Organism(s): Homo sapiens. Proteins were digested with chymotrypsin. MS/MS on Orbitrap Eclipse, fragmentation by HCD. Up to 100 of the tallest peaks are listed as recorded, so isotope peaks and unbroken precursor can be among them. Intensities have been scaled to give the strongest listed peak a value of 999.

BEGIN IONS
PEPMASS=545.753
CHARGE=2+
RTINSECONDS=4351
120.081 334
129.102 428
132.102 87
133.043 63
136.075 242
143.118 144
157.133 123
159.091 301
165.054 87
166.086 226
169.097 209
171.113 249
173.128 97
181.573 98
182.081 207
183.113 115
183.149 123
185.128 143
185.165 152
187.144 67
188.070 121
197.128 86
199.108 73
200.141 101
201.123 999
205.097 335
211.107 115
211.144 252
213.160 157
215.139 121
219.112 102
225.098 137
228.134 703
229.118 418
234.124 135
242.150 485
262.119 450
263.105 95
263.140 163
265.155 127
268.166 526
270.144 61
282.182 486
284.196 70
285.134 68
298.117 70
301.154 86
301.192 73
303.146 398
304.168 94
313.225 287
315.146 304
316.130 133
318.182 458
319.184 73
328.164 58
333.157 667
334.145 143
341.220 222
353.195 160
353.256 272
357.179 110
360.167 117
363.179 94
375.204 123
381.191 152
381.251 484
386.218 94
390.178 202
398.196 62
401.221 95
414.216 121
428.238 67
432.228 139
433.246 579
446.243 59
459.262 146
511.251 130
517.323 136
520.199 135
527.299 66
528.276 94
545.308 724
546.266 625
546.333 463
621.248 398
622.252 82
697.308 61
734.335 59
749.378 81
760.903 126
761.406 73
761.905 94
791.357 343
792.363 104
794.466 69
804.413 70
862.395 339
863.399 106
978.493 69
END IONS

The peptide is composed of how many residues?
Peptide length = 10 residues.

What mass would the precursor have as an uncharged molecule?
1089.491 Da, the result of (m/z minus 1.00728) times 2.

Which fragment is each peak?
  120.081 imm(F)
  133.043 imm(C(cam))
  166.086 y1
  201.123 a2
  211.107 b2-H2O
  229.118 b2
  242.150 internal LAG
  285.134 y2-H2O
  303.146 y2
  357.179 b4
  360.167 y3
  520.199 y4
  621.248 y5
  622.252 y5 isotope
  734.335 y6
  791.357 y7
  792.363 y7 isotope
  862.395 y8
  863.399 y8 isotope

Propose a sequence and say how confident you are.
DLAGITC(+57.02)GHF
Conf.: almost certain, 99%

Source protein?
Vacuole membrane protein 1 (VMP1, Q96GC9), residues 272 to 281.

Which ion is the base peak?
mz=201.123; ion=a2; description=the first 2 residues (DL), charge 1+, minus CO